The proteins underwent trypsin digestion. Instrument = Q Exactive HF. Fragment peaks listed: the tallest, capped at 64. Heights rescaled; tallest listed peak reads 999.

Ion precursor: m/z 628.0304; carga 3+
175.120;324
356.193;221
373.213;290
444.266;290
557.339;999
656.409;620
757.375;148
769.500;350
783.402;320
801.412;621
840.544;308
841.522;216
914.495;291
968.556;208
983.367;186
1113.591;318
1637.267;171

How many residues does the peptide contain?
It has 17 residues.

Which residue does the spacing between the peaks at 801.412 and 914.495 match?
For a gap of 113.083, the match is leucine or isoleucine (L/I), with residue mass 113.084.

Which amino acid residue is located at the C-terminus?
Arginine, i.e. R.

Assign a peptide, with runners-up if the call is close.
#1 IRTEEATIQALVIAPTR (confidence 99%)

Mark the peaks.
- 175.120: y1
- 356.193: y3-NH3
- 373.213: y3
- 557.339: y5
- 656.409: y6
- 769.500: y7
- 783.402: b7-H2O
- 801.412: b7
- 840.544: y8
- 914.495: b8
- 1113.591: b10

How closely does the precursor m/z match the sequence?
That is an error of +0.5 ppm, since the calculated m/z is 628.0301.